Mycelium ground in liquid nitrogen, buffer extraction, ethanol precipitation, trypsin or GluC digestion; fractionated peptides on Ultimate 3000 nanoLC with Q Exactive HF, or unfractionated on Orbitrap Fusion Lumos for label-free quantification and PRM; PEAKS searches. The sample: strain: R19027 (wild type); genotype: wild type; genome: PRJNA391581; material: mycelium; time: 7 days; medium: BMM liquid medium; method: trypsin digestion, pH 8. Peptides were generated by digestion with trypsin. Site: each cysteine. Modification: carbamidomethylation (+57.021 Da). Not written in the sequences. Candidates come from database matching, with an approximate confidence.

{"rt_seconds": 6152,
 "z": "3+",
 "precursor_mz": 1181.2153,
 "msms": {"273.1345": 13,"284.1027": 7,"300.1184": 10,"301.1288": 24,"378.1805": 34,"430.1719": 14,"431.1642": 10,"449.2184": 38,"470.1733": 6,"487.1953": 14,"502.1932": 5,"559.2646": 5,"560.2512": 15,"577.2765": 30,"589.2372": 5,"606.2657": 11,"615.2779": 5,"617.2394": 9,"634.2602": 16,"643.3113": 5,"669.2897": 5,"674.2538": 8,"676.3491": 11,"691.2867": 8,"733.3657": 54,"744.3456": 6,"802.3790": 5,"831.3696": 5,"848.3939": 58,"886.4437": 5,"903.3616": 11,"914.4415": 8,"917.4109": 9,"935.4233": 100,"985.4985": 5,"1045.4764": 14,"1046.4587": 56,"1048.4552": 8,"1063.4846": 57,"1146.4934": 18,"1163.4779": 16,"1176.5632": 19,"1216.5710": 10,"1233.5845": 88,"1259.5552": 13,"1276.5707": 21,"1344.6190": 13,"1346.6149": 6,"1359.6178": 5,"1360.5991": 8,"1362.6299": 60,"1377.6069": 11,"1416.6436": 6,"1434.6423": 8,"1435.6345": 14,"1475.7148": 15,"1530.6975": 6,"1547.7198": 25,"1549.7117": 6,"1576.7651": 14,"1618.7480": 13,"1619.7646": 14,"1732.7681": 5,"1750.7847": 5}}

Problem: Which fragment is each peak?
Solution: y3 +CAK at 378.1805, y4 +A at 449.2184, y5 +Q at 577.2765, y6 +V at 676.3491, y7 +G at 733.3657, y8 +N(deam) at 848.3939, y9 +S at 935.4233, y10 +Q at 1063.4846, y11 +I at 1176.5632, y12 +G at 1233.5845, y13 +E at 1362.6299, y14 +I at 1475.7148, y15 +T at 1576.7651, b2 +NW at 301.1288, b3 +E at 430.1719, b4 +G at 487.1953, b5 +F at 634.2602, b6 +G at 691.2867, b8 +PD at 903.3616, b10 +PY at 1163.4779, b11 +L at 1276.5707, b12 +T at 1377.6069, b13 +G at 1434.6423, b14 +I at 1547.7198, b15 +A at 1618.7480, y5-NH3 at 560.2512, y8-NH3 at 831.3696, y9-H2O at 917.4109, y10-H2O at 1045.4764, y10-NH3 at 1046.4587, y12-NH3 at 1216.5710, y13-H2O at 1344.6190, b2-NH3 at 284.1027, b4-NH3 at 470.1733, b5-NH3 at 617.2394, b6-NH3 at 674.2538, b12-H2O at 1359.6178, b12-NH3 at 1360.5991, b14-NH3 at 1530.6975, b16-NH3 at 1732.7681, a2 at 273.1345, a5 at 606.2657, b13 M+1 at 1435.6345, b15 M+1 at 1619.7646

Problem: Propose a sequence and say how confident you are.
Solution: NWEGFGPDPYLTGIAMSETIEGIQSN(deam)GVQACAK
Confidence: high

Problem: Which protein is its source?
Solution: Beta-glucosidase cel3A (SMACR_05638, A0A8S8ZIP8), residues 151 to 183.

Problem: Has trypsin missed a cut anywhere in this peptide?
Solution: None present.

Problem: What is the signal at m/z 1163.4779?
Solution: m/z 1163.4779 is b10: the first 10 residues (NWEGFGPDPY), charge 1+.